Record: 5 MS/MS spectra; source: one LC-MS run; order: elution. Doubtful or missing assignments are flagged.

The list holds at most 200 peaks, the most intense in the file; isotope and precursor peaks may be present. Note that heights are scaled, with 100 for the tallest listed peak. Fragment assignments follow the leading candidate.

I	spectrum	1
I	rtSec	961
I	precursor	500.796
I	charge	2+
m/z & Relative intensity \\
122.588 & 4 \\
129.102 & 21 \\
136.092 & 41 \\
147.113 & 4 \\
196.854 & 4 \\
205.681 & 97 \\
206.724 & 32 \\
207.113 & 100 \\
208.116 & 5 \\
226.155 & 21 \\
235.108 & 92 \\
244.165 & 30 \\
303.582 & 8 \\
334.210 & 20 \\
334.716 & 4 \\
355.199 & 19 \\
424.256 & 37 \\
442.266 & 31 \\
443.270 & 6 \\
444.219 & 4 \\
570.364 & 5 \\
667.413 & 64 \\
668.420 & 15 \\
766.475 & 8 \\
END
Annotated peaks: 147.113: y1 +K | 244.165: y2 +P | 442.266: y4 +PT | 570.364: y5 +K | 667.413: y6 +P | 334.210: y6++ | 766.475: y7 +V | 235.108: b2 +AY | 129.102: y1-H2O | 226.155: y2-H2O | 424.256: y4-H2O | 207.113: a2 | 208.116: a2 isotope | 443.270: y4 isotope | 668.420: y6 isotope
Hits:
1. AYVPKPTPK, 99%
Formula: C48H77N11O12; Source protein: Cysteine synthase (PF1858, Q8TZW7)

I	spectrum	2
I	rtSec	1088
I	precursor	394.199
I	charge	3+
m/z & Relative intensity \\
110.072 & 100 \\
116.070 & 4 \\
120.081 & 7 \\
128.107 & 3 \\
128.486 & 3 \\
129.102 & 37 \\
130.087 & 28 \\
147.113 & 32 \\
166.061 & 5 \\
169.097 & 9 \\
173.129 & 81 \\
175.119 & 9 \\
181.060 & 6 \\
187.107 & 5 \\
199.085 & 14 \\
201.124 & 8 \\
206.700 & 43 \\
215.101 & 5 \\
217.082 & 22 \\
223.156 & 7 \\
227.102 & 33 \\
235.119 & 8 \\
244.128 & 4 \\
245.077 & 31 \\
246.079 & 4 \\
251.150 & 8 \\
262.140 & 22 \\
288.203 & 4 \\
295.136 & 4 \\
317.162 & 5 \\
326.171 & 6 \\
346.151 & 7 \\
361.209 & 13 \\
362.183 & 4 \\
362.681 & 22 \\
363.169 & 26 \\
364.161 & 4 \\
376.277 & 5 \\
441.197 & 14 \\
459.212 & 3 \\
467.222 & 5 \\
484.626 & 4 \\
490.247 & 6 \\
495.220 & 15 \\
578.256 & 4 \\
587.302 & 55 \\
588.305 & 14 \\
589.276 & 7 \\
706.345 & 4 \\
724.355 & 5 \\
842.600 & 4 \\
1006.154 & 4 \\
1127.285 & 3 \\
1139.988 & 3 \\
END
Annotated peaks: 147.113: y1 +K | 262.140: y2 +D | 361.209: y3 +V | 490.247: y4 +E | 587.302: y5 +P | 724.355: y6 +H | 362.681: y6++ | 215.101: b2 +VD | 129.102: y1-H2O | 130.087: y1-NH3 | 244.128: y2-H2O | 706.345: y6-H2O | 187.107: a2 | 326.171: internal-PEV | 346.151: internal-HPE-H2O | 364.161: internal-HPE | 441.197: internal-PEVD | 495.220: internal-DEIH | 110.072: Imm-H | 588.305: y5 isotope
Hits:
1. VDEIHPEVDK, 99%
Formula: C51H81N13O19; Source protein: Aspartate carbamoyltransferase catalytic subunit (pyrB, Q8U373)

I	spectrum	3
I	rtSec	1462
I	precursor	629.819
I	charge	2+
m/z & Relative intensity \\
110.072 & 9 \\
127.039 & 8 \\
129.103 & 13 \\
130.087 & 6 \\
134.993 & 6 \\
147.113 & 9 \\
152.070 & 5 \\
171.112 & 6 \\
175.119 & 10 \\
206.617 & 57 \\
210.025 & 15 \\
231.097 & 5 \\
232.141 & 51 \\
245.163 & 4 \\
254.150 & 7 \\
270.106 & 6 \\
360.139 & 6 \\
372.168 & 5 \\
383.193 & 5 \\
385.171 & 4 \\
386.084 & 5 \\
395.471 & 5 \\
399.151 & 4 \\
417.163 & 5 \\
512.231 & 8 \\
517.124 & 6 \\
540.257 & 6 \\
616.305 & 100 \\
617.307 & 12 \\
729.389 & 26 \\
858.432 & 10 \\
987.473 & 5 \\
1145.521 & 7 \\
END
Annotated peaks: 175.119: y1 +R | 232.141: y2 +G | 616.305: y6 | 729.389: y7 +L | 858.432: y8 +E | 987.473: y9 +E | 171.112: b2 +IG | 254.150: b3-H2O | 383.193: b4-H2O | 512.231: b5-H2O | 231.097: internal-TE | 360.139: internal-TEE | 385.171: internal-PTAD | 417.163: internal-GTEE | 617.307: y6 isotope
Hits:
1. IGTEELPTADGR, 99%
Formula: C52H87N15O21; Source protein: DNA/RNA-binding protein Alba (albA, Q8TZV1)

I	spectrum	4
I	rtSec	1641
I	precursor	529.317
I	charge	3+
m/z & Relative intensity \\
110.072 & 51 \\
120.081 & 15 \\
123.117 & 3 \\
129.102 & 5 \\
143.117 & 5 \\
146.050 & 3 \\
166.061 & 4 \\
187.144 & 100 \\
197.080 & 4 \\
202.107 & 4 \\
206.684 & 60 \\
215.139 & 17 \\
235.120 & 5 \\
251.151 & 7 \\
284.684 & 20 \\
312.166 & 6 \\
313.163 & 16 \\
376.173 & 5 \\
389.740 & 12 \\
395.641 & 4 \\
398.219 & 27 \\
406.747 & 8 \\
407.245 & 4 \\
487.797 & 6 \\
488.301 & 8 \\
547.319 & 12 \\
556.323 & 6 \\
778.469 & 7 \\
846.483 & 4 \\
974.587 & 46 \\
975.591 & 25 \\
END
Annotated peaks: 778.469: y6 | 389.740: y6++ | 974.587: y8 +PV | 487.797: y8++ | 556.323: y9++ +H | 215.139: b2 +TL | 129.102: y1-H2O | 187.144: a2 | 235.120: internal-HP | 251.151: internal-IH | 398.219: internal-FIH | 110.072: Imm-H | 120.081: Imm-F | 975.591: y8 isotope
Hits:
1. TLFIHPVHLRPQK, 90%
Formula: C75H120N22O16; Source protein: Large ribosomal subunit protein eL21 (rpl21e, Q8U217)

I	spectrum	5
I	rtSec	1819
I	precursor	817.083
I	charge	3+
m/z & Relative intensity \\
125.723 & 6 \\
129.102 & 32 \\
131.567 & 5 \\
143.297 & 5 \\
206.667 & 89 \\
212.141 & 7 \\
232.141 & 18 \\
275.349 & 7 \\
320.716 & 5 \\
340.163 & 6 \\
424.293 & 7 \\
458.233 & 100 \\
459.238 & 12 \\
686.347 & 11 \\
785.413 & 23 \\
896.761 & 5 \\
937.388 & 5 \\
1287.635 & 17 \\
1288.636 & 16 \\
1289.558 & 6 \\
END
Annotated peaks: 232.141: y2 +GR | 458.233: y4 +PE | 686.347: y6 +ID | 785.413: y7 +V | 1287.635: y12 | 212.141: b2-CH4SO | 424.293: b4-CH4SO | 340.163: internal-PGAN | 459.238: y4 isotope | 1288.636: y12 isotope
Hits:
1. KM[+15.9949]VLNGPDKYPGANYVIDPEGR, 60%

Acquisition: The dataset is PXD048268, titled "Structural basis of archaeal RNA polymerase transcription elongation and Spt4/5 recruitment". Biological source: Pyrococcus furiosus. Structure-function study of archaeal RNA polymerase and Spt4/5 in Pyrococcus furiosus. Affinity purification-mass spectrometry compared His-tagged RNA polymerase (rpoD-tagged strain) pulldowns with a His-tag-only control strain to identify interacting proteins, four replicates each. Recorded for this sample: material: His-tag affinity eluate from cell lysate; genotype: His-tagged rpoD (RNA polymerase subunit D); treatment: pulldown bait: His-tagged RNA polymerase; time: 12 hours growth; medium: half-strength SME with yeast extract, peptone, pyruvate; setting: 95 °C, anaerobic. Cleavage enzyme: trypsin. The instrument in this experiment was Q Exactive HF.